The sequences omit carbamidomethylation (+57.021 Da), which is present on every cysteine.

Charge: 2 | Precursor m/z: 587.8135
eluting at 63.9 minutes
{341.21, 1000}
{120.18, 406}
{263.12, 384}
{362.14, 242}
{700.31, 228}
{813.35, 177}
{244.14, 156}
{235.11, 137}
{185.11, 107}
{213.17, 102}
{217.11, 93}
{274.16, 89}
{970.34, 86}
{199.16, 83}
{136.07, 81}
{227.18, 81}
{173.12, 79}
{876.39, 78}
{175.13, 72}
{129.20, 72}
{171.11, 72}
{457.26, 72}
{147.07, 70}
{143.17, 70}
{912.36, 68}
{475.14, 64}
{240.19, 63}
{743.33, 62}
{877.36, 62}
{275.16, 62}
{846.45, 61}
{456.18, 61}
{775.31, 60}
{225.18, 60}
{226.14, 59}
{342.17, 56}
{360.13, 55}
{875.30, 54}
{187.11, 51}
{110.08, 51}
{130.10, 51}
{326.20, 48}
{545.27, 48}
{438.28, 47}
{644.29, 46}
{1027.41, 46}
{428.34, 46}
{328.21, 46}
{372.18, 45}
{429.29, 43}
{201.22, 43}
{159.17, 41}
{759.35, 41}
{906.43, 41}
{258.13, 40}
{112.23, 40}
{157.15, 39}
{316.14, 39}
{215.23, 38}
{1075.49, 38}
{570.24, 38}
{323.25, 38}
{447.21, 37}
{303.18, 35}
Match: FDVIIMDPPK, 99%
Chemical formula: C55H87N11O15S
Calculated monoisotopic mass: 1173.6104 Da
Mass error: +1.8 ppm
Share of listed intensity explained: 47%
Cleavages seen: 7 of 9
Residues the ladder does not order: F1-D2, I5-M6
Labelled peaks: 147.07: y1; 227.18: y2-NH3; 235.11: a2; 244.14: y2; 263.12: b2; 323.25: y3-H2O; 341.21: y3; 362.14: b3; 438.28: y4-H2O; 447.21: a4; 456.18: y4; 457.26: b4-H2O; 475.14: b4; 700.31: y6; 813.35: y7

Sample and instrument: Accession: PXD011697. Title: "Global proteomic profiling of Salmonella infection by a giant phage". Sample from Salmonella phage SPN3US. Recorded for this sample: material: cells; medium: M9CA medium with glucose. The digestion used trypsin. Instrument used: Orbitrap Fusion Lumos. Fragment tolerance: 0.5 m/z.